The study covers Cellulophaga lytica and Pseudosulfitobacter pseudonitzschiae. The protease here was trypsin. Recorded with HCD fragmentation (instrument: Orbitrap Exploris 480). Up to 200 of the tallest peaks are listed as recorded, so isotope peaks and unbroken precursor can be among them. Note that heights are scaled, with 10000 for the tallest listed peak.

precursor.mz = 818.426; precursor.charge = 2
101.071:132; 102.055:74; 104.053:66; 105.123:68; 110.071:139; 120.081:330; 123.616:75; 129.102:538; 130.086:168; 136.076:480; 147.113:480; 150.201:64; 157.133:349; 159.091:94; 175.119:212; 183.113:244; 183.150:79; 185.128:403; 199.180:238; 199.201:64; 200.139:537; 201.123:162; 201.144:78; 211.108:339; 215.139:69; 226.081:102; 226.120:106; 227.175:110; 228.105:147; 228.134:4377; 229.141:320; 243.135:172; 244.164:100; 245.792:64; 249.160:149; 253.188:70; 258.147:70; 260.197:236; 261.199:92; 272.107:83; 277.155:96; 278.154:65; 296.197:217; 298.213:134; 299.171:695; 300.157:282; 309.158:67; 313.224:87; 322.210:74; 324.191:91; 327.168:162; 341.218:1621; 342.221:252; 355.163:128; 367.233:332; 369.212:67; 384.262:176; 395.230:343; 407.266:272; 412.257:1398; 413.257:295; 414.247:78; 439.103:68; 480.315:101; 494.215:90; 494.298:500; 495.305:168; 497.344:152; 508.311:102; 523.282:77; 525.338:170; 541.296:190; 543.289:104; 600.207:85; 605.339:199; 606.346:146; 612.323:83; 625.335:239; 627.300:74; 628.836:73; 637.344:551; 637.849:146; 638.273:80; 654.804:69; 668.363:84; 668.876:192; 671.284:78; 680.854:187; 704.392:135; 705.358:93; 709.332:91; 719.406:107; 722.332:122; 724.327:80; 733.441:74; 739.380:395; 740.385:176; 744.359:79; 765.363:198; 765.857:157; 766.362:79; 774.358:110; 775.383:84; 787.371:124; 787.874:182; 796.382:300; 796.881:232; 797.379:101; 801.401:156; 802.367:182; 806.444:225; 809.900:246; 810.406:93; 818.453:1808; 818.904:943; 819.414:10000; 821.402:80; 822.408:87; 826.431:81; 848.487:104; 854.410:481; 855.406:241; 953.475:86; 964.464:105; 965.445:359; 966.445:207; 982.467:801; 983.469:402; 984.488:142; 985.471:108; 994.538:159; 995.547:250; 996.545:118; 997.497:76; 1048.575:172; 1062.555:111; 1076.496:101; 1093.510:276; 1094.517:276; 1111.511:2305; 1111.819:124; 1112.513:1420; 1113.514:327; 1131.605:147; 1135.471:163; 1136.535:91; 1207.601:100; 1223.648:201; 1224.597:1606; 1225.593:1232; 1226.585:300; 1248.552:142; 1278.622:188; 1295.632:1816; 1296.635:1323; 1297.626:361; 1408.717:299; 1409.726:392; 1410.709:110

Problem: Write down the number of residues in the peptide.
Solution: 14 residues long.

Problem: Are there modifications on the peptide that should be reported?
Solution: No.

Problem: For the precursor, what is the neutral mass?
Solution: The m/z less the proton mass (1.00728), all multiplied by 2, is 1634.837 Da.

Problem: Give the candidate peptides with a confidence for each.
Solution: LNIAIEQDNMSFLK, near certain, 99%

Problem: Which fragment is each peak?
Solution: 147.113 is y1, 260.197 is y2, 407.266 is y3, 494.298 is y4, 625.335 is y5, 739.380 is y6, 854.410 is y7, 982.467 is y8, 1111.511 is y9, 1224.597 is y10, 1295.632 is y11, 1408.717 is y12, 228.134 is b2, 341.218 is b3, 412.257 is b4, 525.338 is b5, 129.102 is y1-H2O, 130.086 is y1-NH3, 964.464 is y8-H2O, 965.445 is y8-NH3, 211.108 is b2-NH3, 324.191 is b3-NH3, 395.230 is b4-NH3, 508.311 is b5-NH3, 200.139 is a2, 313.224 is a3, 384.262 is a4, 497.344 is a5, 157.133 is IA-CO internal, 185.128 is IA internal, 215.139 is IE-CO internal, 243.135 is IE internal, 298.213 is IAI internal, 299.171 is NIA internal, 101.071 is imm. Q, 102.055 is imm. E, 104.053 is imm. M, 120.081 is imm. F, 201.144 is a2 isotope, 261.199 is y2 isotope, 342.221 is b3 isotope, 413.257 is b4 isotope, 495.305 is y4 isotope, 740.385 is y6 isotope, 855.406 is y7 isotope, 966.445 is y8-NH3 isotope, 983.469 is y8 isotope, 1112.513 is y9 isotope, 1113.514 is y9 2nd isotope, 1225.593 is y10 isotope, 1296.635 is y11 isotope, 1409.726 is y12 isotope